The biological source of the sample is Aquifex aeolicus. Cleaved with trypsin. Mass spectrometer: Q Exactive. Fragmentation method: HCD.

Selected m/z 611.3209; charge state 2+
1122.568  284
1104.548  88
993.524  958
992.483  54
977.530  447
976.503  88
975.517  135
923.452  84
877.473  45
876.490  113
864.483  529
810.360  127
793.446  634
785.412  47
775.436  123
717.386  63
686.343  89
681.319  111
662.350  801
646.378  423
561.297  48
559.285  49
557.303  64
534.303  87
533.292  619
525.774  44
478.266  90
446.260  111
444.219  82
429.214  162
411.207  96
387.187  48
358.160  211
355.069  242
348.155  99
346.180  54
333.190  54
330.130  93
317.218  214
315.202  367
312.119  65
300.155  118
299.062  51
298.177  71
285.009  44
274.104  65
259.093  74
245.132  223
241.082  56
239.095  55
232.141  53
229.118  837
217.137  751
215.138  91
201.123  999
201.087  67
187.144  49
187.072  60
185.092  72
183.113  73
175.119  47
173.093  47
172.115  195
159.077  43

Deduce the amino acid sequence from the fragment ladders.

The 2+ precursor ion, m/z 611.3209, has neutral mass 1220.627 Da.

The y series is read from the C-terminus and starts from water plus a proton (19.018):
y ion 317.218: +298.200 = a stretch of undetermined residues
y ion 446.260: +129.042 = E
y ion 533.292: +87.032 = S
y ion 646.378: +113.086 = L/I
y ion 793.446: +147.068 = F
y ion 864.483: +71.037 = A
y ion 993.524: +129.041 = E
y ion 1122.568: +129.044 = E
Spacing between the final y ion and MH+: 99.07 = V

b series, N-terminal residue first, counted from a proton (1.007):
b2 229.118: +228.111 = possibly D + L/I, or E + V, or M + P (order not shown)
b3 358.160: +129.042 = E

What the steps support is VEEAFLSE[gap 298.200]; they leave the rest open. L = Leu or Ile.

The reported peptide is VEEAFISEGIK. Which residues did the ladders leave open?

298.200: GIK, 298.200 by calculation
The peptide's calculated mass is 1220.629 Da.

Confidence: 99%
Identified fragments: int(EG-CO) = 159.077; int(EA-CO) = 173.093; int(EG) = 187.072; int(EA) = 201.087; a2 = 201.123; b2 = 229.118; int(EE-H2O) = 241.082; int(EE) = 259.093; int(SEG) = 274.104; int(EGI) = 300.155; int(EEA-H2O) = 312.119; y3 = 317.218; int(EEA) = 330.130; int(EAF) = 348.155; b3 = 358.160; int(ISEG) = 387.187; y4 = 446.260; y5 = 533.292; y6 = 646.378; y7-H2O = 775.436; y7 = 793.446; y8 = 864.483; y9-H2O = 975.517; y9-NH3 = 976.503; y9 = 993.524; y10-H2O = 1104.548; y10 = 1122.568